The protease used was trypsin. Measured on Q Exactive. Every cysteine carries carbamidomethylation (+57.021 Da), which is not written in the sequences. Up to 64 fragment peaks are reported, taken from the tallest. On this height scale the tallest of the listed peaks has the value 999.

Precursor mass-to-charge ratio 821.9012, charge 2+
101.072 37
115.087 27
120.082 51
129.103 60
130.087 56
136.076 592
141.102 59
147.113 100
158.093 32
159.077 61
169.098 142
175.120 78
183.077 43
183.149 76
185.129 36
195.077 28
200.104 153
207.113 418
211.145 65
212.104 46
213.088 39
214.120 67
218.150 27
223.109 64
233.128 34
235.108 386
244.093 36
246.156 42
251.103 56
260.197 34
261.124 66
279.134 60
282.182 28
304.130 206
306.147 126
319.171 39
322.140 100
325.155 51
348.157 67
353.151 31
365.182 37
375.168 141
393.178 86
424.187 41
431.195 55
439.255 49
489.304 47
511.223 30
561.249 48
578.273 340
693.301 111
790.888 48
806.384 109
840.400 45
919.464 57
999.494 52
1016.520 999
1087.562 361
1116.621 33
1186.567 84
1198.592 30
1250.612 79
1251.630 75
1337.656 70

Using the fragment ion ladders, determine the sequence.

Charge 2+ and m/z 821.9012 put the neutral mass of the precursor at 1641.788 Da.

y ions: C-terminus first, starting mass water plus a proton (19.018):
y1 175.120: +156.102 = R
y3 319.171: +144.051 = a gap that could be G + S
y5 578.273: +259.102 = a gap that could be C(+57.02) + V, or M + Q
y6 693.301: +115.028 = D
y7 806.384: +113.083 = L/I
y8 919.464: +113.080 = L/I
y9 1016.520: +97.056 = P
y10 1087.562: +71.042 = A
y11 1250.612: +163.050 = Y
y12 1337.656: +87.044 = S
Taking the last y ion from MH+ leaves 305.14 = an open gap

b series, N-terminal residue first, counted from a proton (1.007):
b2 235.108: +234.101 = a gap that could be A + Y, or F + S, or H + P
b3 306.147: +71.039 = A
b4 393.178: +87.031 = S

Partial sequence: <234.101>ASYAPLLD<259.102><144.051>R. Leu and Ile weigh the same, so both are written L.

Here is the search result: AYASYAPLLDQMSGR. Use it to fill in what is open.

AY accounts for the 234.101 gap (calc. 234.100).
QM accounts for the 259.102 gap (calc. 259.099).
SG accounts for the 144.051 gap (calc. 144.053).
Its calculated mass is 1641.782 Da, and the precursor gives 1641.788.

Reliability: firm, 99%
What each peak is:
101.072 → Q immonium
136.076 → Y immonium
141.102 → AP-CO internal
158.093 → y1-NH3
159.077 → AS internal
169.098 → AP internal
175.120 → y1
183.149 → PL-CO internal
207.113 → a2
211.145 → PL internal
223.109 → SY-CO internal
235.108 → b2
244.093 → DQ internal
251.103 → SY internal
282.182 → APL internal
304.130 → YAS-H2O internal
306.147 → b3
319.171 → y3
322.140 → YAS internal
365.182 → a4
375.168 → b4-H2O
393.178 → b4
439.255 → PLLD internal
561.249 → y5-NH3
578.273 → y5
693.301 → y6
806.384 → y7
919.464 → y8
999.494 → y9-NH3
1016.520 → y9
1087.562 → y10
1250.612 → y11
1337.656 → y12